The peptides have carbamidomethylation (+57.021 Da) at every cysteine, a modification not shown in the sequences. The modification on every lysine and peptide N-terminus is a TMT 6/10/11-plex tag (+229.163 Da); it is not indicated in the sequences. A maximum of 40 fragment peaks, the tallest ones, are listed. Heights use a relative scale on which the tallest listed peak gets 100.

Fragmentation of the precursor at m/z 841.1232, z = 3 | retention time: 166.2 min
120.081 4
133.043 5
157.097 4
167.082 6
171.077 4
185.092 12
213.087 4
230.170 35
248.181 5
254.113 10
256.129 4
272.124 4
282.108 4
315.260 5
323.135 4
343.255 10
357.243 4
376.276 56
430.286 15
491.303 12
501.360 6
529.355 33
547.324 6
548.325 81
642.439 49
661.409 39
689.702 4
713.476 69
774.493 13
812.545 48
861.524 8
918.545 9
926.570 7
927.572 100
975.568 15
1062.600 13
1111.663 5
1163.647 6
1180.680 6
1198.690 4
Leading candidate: LSVLAVDPSSCTSGGSLLGDK 0.99
Formula: C102[13C]8H187N25[15N]2O37S
Calculated mass: 2520.3511 Da
Mass error: -1.3 ppm
Explained intensity: 94%
Bond coverage: 19 of 20
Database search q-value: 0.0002
Taxon: Homo sapiens
Neutral mass: 2520.348 Da
Order not fixed by the main ion series: P8-S9
Annotated peaks: 376.276 (y1), 491.303 (y2), 548.325 (y3), 661.409 (y4), 774.493 (y5), 861.524 (y6), 918.545 (y7), 975.568 (y8), 1062.600 (y9), 1163.647 (y10), 343.255 (b1), 430.286 (b2), 529.355 (b3), 642.439 (b4), 713.476 (b5), 812.545 (b6), 927.572 (b7), 1111.663 (b9), 1198.690 (b10), 1180.680 (b10-H2O), 315.260 (a1), 501.360 (a3), 157.097 (internal PS-CO), 167.082 (internal PS-H2O), 185.092 (internal PS), 213.087 (internal DP), 254.113 (internal PSS-H2O), 272.124 (internal PSS), 133.043 (Imm-C(cam)), 230.170 (tag ion)

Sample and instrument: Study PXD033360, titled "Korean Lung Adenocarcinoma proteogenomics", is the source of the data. The sample originates from Homo sapiens. The sample: material: lung tissue; clinical group: never-smoker lung adenocarcinoma without EGFR or ALK alteration; extract: tryptic peptides, high-pH reversed-phase fraction, global proteome; fraction: 16. Protein cleavage by trypsin. Acquisition details: instrument Q Exactive, fragmentation HCD.